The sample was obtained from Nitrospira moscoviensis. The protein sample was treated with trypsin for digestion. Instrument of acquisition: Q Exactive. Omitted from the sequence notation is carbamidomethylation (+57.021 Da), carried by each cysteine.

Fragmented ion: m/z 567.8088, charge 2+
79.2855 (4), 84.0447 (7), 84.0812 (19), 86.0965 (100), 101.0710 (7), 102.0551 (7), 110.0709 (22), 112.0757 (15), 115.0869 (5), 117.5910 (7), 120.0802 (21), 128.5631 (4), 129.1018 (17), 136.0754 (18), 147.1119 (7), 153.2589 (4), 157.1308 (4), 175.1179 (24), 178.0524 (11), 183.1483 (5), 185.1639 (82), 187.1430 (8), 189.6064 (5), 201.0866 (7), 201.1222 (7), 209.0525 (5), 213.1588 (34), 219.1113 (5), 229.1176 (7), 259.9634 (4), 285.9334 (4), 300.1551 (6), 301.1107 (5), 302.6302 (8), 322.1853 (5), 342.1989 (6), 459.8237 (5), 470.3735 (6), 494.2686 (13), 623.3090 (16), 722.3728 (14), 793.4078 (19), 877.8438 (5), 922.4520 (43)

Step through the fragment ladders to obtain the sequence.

A neutral mass of 1133.603 Da follows from the precursor at m/z 567.8088 with charge 2+.

y series, C-terminal end first, starting from the mass of water plus a proton (19.018):
y1 175.1179: +156.1001 = R
y2 322.1853: +147.0674 = F
y4 494.2686: +172.0833 = a gap that fits A + T (order open)
y5 623.3090: +129.0404 = E
y6 722.3728: +99.0638 = V
y7 793.4078: +71.0350 = A
y8 922.4520: +129.0442 = E
Going from the last y ion to the whole peptide (MH+): 212.16 = a gap that fits L/I + V (order open)

b series, read from the N-terminus, starting from a proton (1.007):
b2 213.1588: +212.1515 = a gap that fits L/I + V (order open)
b3 342.1989: +129.0401 = E

Together the steps give <gap 212.1515>EAVE<gap 172.0833>FR, with each open stretch written as its mass.

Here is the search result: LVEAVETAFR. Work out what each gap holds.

212.1515 Da is LV, whose residues add up to 212.152.
172.0833 Da is TA, whose residues add up to 172.085.
The whole peptide comes to 1133.608 Da, against 1133.603 measured.

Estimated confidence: almost certain
Fragment assignments: 175.1179 y1, 322.1853 y2, 494.2686 y4, 623.3090 y5, 722.3728 y6, 793.4078 y7, 922.4520 y8, 213.1588 b2, 342.1989 b3, 185.1639 a2, 201.0866 int(EA), 201.1222 int(VE-CO), 219.1113 int(AF), 229.1176 int(VE), 300.1551 int(VEA), 84.0447 immonium E-H2O, 86.0965 immonium L/I, 102.0551 immonium E, 120.0802 immonium F